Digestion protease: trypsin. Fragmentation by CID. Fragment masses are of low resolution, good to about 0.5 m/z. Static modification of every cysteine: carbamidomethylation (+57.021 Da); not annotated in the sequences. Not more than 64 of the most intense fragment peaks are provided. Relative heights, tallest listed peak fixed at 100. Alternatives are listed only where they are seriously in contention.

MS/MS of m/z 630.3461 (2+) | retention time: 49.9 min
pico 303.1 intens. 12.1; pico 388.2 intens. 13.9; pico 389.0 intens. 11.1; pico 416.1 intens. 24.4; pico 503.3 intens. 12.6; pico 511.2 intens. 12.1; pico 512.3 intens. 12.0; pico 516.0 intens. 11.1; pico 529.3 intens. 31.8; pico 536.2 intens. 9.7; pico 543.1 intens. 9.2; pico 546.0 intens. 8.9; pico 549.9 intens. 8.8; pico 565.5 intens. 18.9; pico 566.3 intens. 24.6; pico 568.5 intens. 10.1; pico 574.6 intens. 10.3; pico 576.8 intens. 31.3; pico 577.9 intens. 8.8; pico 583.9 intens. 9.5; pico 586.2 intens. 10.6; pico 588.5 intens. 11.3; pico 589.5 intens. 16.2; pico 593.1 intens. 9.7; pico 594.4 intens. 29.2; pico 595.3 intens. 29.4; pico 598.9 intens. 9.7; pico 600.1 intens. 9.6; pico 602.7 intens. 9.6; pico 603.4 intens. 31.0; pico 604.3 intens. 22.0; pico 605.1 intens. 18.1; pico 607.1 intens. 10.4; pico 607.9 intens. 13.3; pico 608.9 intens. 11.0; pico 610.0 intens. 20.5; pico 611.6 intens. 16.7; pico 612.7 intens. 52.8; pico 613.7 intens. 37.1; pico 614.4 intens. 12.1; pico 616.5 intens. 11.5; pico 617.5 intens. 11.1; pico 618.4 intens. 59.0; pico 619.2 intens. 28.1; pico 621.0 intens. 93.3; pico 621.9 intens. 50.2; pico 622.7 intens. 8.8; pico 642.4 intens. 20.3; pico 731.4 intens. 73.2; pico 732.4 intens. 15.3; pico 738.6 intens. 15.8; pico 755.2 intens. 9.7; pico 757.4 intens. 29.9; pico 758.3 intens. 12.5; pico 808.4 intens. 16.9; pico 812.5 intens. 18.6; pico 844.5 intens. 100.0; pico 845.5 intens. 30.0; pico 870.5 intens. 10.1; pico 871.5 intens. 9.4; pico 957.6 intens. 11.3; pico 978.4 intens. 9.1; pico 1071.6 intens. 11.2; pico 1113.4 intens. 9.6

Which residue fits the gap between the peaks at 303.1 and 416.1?
The spacing comes out at 113.0. That corresponds to leucine or isoleucine (L/I), residue mass 113.1.

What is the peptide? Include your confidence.
STNILLDENLK
Match confidence: high, 99%

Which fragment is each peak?
b3 = 303.1 | a4 = 388.2 | b4 = 416.1 | y4 = 503.3 | b5-H2O = 511.2 | b5 = 529.3 | y5 = 618.4 | y5 iso1 = 619.2 | parent-H2O(2+) = 621.0 | b6 = 642.4 | y6 = 731.4 | y6 iso1 = 732.4 | b7 = 757.4 | b7 iso1 = 758.3 | y7 = 844.5 | y7 iso1 = 845.5 | y8 = 957.6 | y9 = 1071.6

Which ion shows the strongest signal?
That's y7 at m/z 844.5, in other words the last 7 residues (LLDENLK), charge 1+.

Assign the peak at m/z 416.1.
For m/z 416.1, the assignment is b4: the first 4 residues (STNI), charge 1+.

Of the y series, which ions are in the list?
y4, y5, y6, y7, y8 and y9.

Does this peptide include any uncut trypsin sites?
No, none.